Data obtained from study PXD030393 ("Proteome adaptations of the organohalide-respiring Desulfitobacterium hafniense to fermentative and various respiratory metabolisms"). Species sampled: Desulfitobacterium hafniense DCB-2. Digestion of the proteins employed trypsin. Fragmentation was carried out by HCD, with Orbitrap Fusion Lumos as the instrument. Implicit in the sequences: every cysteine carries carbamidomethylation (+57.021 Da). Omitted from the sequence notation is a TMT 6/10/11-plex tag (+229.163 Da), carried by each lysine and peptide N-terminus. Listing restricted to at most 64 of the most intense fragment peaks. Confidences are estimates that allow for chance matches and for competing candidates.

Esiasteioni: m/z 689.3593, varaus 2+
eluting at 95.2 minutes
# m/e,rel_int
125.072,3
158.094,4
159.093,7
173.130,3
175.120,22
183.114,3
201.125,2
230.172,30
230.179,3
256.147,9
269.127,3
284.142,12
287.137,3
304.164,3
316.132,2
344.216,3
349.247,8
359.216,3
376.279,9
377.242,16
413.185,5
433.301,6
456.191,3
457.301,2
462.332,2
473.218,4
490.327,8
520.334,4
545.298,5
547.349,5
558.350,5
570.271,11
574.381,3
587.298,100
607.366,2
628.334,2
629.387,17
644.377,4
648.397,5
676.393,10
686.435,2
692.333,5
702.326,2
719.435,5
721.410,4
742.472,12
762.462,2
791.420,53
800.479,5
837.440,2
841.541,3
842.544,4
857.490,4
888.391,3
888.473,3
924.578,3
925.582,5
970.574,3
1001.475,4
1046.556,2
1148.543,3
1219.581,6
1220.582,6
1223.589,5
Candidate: FLGEDPWER (secure)
Theoretical neutral mass: 1376.6928 Da | Explained intensity: 66% | Bonds covered: 8 of 8 | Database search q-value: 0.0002 | Measured neutral mass: 1376.704 Da
Peak identities: 158.094 [y1-NH3] | 159.093 [immonium W] | 175.120 [y1] | 230.172 [whole tag] | 256.147 [int(PW-CO)] | 284.142 [int(PW)] | 287.137 [y2-NH3] | 304.164 [y2] | 316.132 [int(WE)] | 349.247 [a1] | 377.242 [b1] | 413.185 [int(PWE)] | 462.332 [a2] | 473.218 [y3-NH3] | 490.327 [b2] | 547.349 [b3] | 570.271 [y4-NH3] | 587.298 [y4] | 648.397 [a4] | 676.393 [b4] | 702.326 [y5] | 791.420 [b5] | 888.391 [y7] | 888.473 [b6] | 1001.475 [y8]
Probable co-eluting peptide: EWM(+15.99)M(+15.99)EQINVVEQLR (3+), giving 545.298 [b2] | 644.377 [y5] | 692.333 [b3] | 857.490 [y7] | 970.574 [y8]